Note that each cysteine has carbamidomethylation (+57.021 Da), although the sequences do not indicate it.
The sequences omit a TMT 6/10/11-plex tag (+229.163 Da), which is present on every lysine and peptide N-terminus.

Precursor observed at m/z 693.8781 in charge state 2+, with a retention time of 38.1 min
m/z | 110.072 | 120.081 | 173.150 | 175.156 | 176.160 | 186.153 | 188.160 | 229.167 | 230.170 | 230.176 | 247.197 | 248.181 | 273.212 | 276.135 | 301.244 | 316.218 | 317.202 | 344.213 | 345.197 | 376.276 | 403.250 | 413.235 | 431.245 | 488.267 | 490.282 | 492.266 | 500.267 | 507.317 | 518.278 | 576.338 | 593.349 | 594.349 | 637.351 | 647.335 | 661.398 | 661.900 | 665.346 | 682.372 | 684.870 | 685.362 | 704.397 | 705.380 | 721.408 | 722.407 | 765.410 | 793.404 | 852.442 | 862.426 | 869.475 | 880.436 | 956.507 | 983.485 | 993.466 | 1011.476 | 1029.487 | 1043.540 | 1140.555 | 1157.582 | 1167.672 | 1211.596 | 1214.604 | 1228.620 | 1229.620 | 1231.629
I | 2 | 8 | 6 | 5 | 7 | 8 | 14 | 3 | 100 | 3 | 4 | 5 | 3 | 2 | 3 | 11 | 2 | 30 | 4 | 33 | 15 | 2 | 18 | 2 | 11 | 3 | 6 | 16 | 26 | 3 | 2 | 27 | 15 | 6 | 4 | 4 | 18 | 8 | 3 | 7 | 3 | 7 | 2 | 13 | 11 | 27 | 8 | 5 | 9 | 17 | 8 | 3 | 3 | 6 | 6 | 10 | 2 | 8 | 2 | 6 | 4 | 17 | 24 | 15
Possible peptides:
- NSSFQSMK [0.99]
Molecular formula: C54[13C]8H101N13[15N]2O18S; Calculated monoisotopic mass: 1385.7379 Da; Precursor mass error: +2.7 ppm; Explained intensity: 73%; Bonds covered: 7 of 7; Protein match: Sulfotransferase 2A1 (SULT2A1, Q06520); Position in protein: 217-224; Organism: Homo sapiens; Observed mass: 1385.742 Da
Fragment ions:
120.081: Imm-F
230.170: whole tag
276.135: internal-FQ
316.218: a1
344.213: b1
376.276: y1
403.250: a2
413.235: b2-H2O
431.245: b2
490.282: a3
500.267: b3-H2O
507.317: y2
518.278: b3
576.338: y3-H2O
594.349: y3
637.351: a4
647.335: b4-H2O
665.346: b4
684.870: p-H2O++
685.362: p-NH3++
704.397: y4-H2O
705.380: y4-NH3
722.407: y4
765.410: a5
793.404: b5
852.442: y5-NH3
862.426: b6-H2O
869.475: y5
880.436: b6
956.507: y6
983.485: a7
993.466: b7-H2O
1011.476: b7
1043.540: y7

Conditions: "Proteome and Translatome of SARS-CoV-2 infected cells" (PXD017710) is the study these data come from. Sample organism: Homo sapiens. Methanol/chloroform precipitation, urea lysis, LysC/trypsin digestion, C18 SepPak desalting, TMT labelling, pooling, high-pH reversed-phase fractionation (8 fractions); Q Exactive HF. Peptides were generated by digestion with trypsin. The mass spectrometer used was Q Exactive HF, with HCD as the fragmentation method.